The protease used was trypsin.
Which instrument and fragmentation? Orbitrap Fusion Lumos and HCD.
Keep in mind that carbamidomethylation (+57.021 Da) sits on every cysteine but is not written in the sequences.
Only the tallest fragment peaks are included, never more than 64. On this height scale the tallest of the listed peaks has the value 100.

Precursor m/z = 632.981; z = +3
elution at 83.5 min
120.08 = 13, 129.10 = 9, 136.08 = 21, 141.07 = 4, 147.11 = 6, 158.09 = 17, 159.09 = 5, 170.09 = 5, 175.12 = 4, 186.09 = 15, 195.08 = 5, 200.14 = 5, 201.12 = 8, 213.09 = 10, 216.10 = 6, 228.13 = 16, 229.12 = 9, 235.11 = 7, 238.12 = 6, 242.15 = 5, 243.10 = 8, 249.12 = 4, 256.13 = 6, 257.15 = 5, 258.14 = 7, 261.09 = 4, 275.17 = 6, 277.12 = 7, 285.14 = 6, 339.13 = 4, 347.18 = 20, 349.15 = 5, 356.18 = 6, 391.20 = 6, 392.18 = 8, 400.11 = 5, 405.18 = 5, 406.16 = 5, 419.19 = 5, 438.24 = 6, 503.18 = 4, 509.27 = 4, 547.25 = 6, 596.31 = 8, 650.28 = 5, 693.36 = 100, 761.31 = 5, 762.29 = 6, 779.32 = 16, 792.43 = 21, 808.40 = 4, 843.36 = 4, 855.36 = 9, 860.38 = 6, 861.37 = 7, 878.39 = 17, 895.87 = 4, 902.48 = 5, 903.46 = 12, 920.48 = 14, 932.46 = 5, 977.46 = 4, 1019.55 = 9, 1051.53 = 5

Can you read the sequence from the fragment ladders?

Charge 3+ and m/z 632.981 put the neutral mass of the precursor at 1895.921 Da.

We read the y series from the C-terminus, starting from water plus a proton (19.018):
y1 147.11: +128.09 = K
y2 275.17: +128.06 = Q
y3 438.24: +163.07 = Y
y4 509.27: +71.03 = A
y5 596.31: +87.04 = S
y6 693.36: +97.05 = P
y7 792.43: +99.07 = V
y8 920.48: +128.05 = Q
y9 1019.55: +99.07 = V
Last y ion to whole peptide (MH+): 877.38 = a gap that this step does not resolve

In the b series, reading runs from the N-terminus and begins at a proton (1.007):
b2 186.09: +185.08 = a gap, perhaps A + N, or G + Q
b 650.28: +464.19 = a gap that this step does not resolve
b 779.32: +129.04 = E
b 878.39: +99.07 = V
b 977.46: +99.07 = V

Combined: [185.08][464.19]EVVQVPSAYQK. These steps give only the mass of each gap.

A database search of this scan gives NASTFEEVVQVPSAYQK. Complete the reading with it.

185.08 = NA (calculated 185.080)
464.19 = STFE (calculated 464.191)
Total: 1895.927 Da calculated, 1895.921 Da from the precursor.

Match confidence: almost certain
Annotated peaks: immonium F 120.08, y1-H2O 129.10, immonium Y 136.08, y1 147.11, a2 158.09, b2 186.09, int(VQ-CO) 200.14, int(EV-CO) 201.12, int(VQ) 228.13, int(EV) 229.12, int(AY) 235.11, int(PSA-H2O) 238.12, int(TF) 249.12, int(PSA) 256.13, y2-NH3 258.14, y2 275.17, int(FE) 277.12, y6(2+) 347.18, int(FEE) 406.16, int(PSAY) 419.19, y3 438.24, y4 509.27, int(PSAYQ) 547.25, y5 596.31, b6 650.28, y6 693.36, b7-H2O 761.31, b7-NH3 762.29, b7 779.32, y7 792.43, b8-H2O 860.38, b8-NH3 861.37, b8 878.39, y8-H2O 902.48, y8-NH3 903.46, y8 920.48, b9 977.46, y9 1019.55